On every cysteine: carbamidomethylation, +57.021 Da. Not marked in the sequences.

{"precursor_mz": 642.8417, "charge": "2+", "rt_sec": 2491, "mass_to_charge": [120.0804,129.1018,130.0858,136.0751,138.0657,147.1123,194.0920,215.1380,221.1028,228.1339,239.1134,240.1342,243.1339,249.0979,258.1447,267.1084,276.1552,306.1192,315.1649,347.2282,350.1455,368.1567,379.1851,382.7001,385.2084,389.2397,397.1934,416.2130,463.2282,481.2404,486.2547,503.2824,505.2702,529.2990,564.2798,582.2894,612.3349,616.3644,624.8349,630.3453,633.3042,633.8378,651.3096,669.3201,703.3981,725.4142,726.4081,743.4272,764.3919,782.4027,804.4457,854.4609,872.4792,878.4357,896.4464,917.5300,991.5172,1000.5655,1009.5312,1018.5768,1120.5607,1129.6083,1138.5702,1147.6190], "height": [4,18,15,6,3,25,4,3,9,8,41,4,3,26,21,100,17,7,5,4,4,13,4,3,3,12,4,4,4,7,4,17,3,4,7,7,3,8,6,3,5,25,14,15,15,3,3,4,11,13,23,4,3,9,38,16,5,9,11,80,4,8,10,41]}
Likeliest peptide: HETLTSLNLEK
Probability: 0.99
Theoretical neutral mass: 1283.6721 Da
Precursor error: -2.6 ppm
Explained intensity: 89%
Protein: Protein FAM162A (FAM162A, Q96A26)
Observed mass: 1283.669 Da
What each peak is: 147.11 [y1] | 276.16 [y2] | 389.24 [y3] | 503.28 [y4] | 616.36 [y5] | 703.40 [y6] | 804.45 [y7] | 917.53 [y8] | 1018.58 [y9] | 1147.62 [y10] | 267.11 [b2] | 368.16 [b3] | 481.24 [b4] | 582.29 [b5] | 669.32 [b6] | 782.40 [b7] | 896.45 [b8] | 1009.53 [b9] | 505.27 [b9^2] | 1138.57 [b10] | 129.10 [y1-H2O] | 130.09 [y1-NH3] | 258.14 [y2-H2O] | 486.25 [y4-NH3] | 1000.57 [y9-H2O] | 1129.61 [y10-H2O] | 249.10 [b2-H2O] | 350.15 [b3-H2O] | 463.23 [b4-H2O] | 564.28 [b5-H2O] | 651.31 [b6-H2O] | 764.39 [b7-H2O] | 382.70 [b7-H2O^2] | 878.44 [b8-H2O] | 991.52 [b9-H2O] | 1120.56 [b10-H2O] | 239.11 [a2] | 633.84 [p-H2O^2] | 215.14 [int(TL)] | 228.13 [int(LN)] | 243.13 [int(LE)] | 315.16 [int(SLN)] | 416.21 [int(TSLN)]

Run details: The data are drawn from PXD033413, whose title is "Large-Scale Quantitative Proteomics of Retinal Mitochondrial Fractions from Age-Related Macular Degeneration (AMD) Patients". The sample comes from Homo sapiens. Sample details: material: retinal pigment epithelium, organelle-enriched fraction; clinical group: early AMD (Minnesota Grading System stage 2). Protease used: trypsin. Tandem mass spectra were obtained on Orbitrap Fusion Lumos.